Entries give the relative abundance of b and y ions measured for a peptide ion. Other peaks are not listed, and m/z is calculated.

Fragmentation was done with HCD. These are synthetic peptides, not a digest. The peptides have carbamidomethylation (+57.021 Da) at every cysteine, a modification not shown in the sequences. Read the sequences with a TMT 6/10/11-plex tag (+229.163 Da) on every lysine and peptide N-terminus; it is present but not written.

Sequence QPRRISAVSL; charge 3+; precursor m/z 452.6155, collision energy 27
132.102 57 y1
219.134 100 y2
306.195 6 b3^2
318.202 3 y3
384.246 13 b4^2
519.822 19 b7^2
569.356 49 b8^2
612.872 40 b9^2

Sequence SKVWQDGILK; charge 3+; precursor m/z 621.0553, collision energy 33
317.202 2 b1
337.734 8 b2^2
376.276 19 y1
387.268 19 b3^2
480.308 23 b4^2
489.360 25 y2
544.337 28 b5^2
601.850 100 b6^2
602.444 3 y3
630.361 27 b7^2
659.465 45 y4
674.460 2 b2
686.903 21 b8^2
743.445 9 b9^2
772.982 2 y9^2
774.492 15 y5
902.551 7 y6
959.608 1 b4
1088.630 5 y7
1187.699 1 y8
1202.693 2 b6

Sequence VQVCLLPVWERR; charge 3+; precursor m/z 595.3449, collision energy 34
166.114 100 y2^2
175.119 34 y1
230.635 1 y3^2
323.675 5 y4^2
329.239 12 b1
331.220 11 y2
421.735 70 y6^2
457.297 24 b2
460.263 4 y3
478.277 11 y7^2
534.819 2 y8^2
556.366 42 b3
614.835 4 y9^2
646.342 11 y4
664.369 5 y10^2
716.396 52 b4
728.398 19 y11^2
745.410 5 y5
805.458 17 b11^2
829.480 60 b5
842.463 57 y6
942.564 29 b6
955.547 3 y7
1138.686 2 b8
1453.807 4 b10
1455.789 1 y11

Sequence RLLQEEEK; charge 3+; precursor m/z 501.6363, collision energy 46
193.639 57 b1^2
250.181 10 b2^2
306.723 14 b3^2
370.753 20 b4^2
376.276 100 y1
386.271 29 b1
435.274 29 b5^2
499.355 10 b2
499.795 17 b6^2
505.318 63 y2
564.317 12 b7^2
612.439 27 b3
634.361 41 y3
740.498 13 b4
763.404 23 y4
869.541 13 b5
891.462 7 y5
998.583 10 b6
1004.546 5 y6
1127.626 4 b7

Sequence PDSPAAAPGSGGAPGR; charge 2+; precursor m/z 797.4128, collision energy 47
175.119 30 y1
232.140 2 y2
327.223 2 b1
329.193 32 y3
442.250 100 b2
457.252 7 y5
514.273 7 y6
529.282 19 b3
601.305 4 y7
626.335 3 b4
658.327 3 y8
697.372 24 b5
755.379 18 y9
768.409 24 b6
826.417 7 y10
839.446 14 b7
897.454 5 y11
968.491 2 y12
1065.544 11 y13
1152.576 20 y14
1194.595 1 b12
1267.603 2 y15

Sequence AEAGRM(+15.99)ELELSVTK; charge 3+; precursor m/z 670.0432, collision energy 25
288.700 3 y3^2
301.207 13 b1
357.708 30 b5^2
376.276 43 y1
388.758 3 y5^2
430.250 37 b2
477.323 98 y2
495.747 46 b7^2
501.287 5 b3
552.289 17 b8^2
558.308 3 b4
576.392 42 y3
616.811 100 b9^2
663.424 56 y4
673.353 44 b10^2
716.869 44 b11^2
725.910 5 y10^2
754.421 5 y11^2
766.403 52 b12^2
776.508 50 y5
789.940 35 y12^2
816.927 27 b13^2
905.551 12 y6
1018.635 21 y7
1147.677 4 y8

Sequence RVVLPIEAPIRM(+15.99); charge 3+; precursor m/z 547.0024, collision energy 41
166.053 4 y1
193.639 20 b1^2
243.174 12 b2^2
266.649 7 y4^2
292.708 28 b3^2
322.154 1 y2
349.250 37 b4^2
386.271 9 b1
397.776 100 b5^2
435.238 2 y3
454.318 31 b6^2
471.758 1 y8^2
485.340 5 b2
518.839 65 b7^2
532.291 14 y4
554.358 46 b8^2
584.408 19 b3
602.884 9 b9^2
603.328 9 y5
659.426 8 b10^2
697.492 25 b4
732.371 13 y6
845.455 4 y7
907.629 3 b6
942.508 3 y8
1036.672 7 b7
1107.709 6 b8

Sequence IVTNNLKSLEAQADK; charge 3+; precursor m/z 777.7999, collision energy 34
343.254 65 b1
376.276 100 y1
442.323 31 b2
491.303 17 y2
543.370 11 b3
562.340 24 y3
621.403 30 b7^2
657.413 7 b4
664.919 22 b8^2
690.398 15 y4
721.461 15 b9^2
724.430 9 y9^2
761.435 30 y5
771.456 15 b5
780.972 6 y10^2
785.982 39 b10^2
821.501 11 b11^2
837.993 6 y11^2
884.540 7 b6
885.530 13 b12^2
890.478 13 y6
895.015 7 y12^2
921.048 4 b13^2
945.538 15 y13^2
978.562 22 b14^2
995.073 19 y14^2
1003.562 6 y7
1090.594 13 y8

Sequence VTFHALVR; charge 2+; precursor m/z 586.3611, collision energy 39
175.119 67 y1
274.187 7 y2
298.187 2 y5^2
329.239 23 b1
357.710 100 b4^2
387.271 5 y3
393.229 99 b5^2
430.286 16 b2
449.771 26 b6^2
458.309 9 y4
499.305 9 b7^2
577.355 54 b3
595.367 14 y5
714.414 28 b4
742.436 12 y6
785.451 26 b5
843.484 43 y7
898.535 18 b6
997.603 13 b7

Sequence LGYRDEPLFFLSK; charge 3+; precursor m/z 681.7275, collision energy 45
343.254 28 b1
360.224 11 b4^2
376.276 61 y1
400.276 27 b2
417.737 58 b5^2
463.308 100 y2
482.258 29 b6^2
530.785 24 b7^2
563.339 28 b3
576.392 53 y3
587.327 30 b8^2
660.861 24 b9^2
719.440 6 b4
723.460 39 y4
734.395 6 b10^2
834.467 18 b5
870.529 20 y5
963.510 10 b6
1080.666 11 y7
1173.646 10 b8
1320.715 7 b9